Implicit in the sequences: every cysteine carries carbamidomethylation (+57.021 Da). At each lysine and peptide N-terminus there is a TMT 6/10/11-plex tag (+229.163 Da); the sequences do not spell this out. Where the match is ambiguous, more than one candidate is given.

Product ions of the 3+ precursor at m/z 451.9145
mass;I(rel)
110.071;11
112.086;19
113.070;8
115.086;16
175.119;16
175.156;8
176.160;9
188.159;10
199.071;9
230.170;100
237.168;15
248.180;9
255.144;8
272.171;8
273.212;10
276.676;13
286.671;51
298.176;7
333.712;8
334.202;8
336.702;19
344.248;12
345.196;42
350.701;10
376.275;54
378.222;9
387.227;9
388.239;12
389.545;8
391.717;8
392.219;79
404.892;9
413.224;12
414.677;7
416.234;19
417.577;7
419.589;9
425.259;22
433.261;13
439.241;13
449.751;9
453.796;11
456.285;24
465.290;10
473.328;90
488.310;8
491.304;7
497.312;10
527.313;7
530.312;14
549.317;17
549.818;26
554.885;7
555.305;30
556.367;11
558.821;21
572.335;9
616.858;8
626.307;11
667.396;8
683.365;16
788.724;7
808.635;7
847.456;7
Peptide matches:
#1 DARQT[+79.9663]PK, confident
Modified residues: phosphorylation on T5 | Molecular formula: C49[13C]8H99N14[15N]2O19P | Monoisotopic mass: 1352.7219 Da | From protein: Ribosomal L1 domain-containing protein 1 (RSL1D1, O76021) | Observed mass: 1352.722 Da | Order not shown by the fragments: none
Peaks accounted for: [(112.086, "immonium R-NH3"), (230.170, "whole tag"), (237.168, "y2++"), (286.671, "b3++"), (345.196, "b1"), (350.701, "b4++"), (376.275, "y1"), (388.239, "a2"), (392.219, "b5-H3PO4++"), (416.234, "b2"), (456.285, "y6-H3PO4++"), (473.328, "y2"), (555.305, "b3-NH3"), (556.367, "y3-H3PO4"), (572.335, "b3"), (683.365, "b4-NH3")]

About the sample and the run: The sample comes from Homo sapiens. The digest was prepared with trypsin. Tandem mass spectra were obtained on Q Exactive.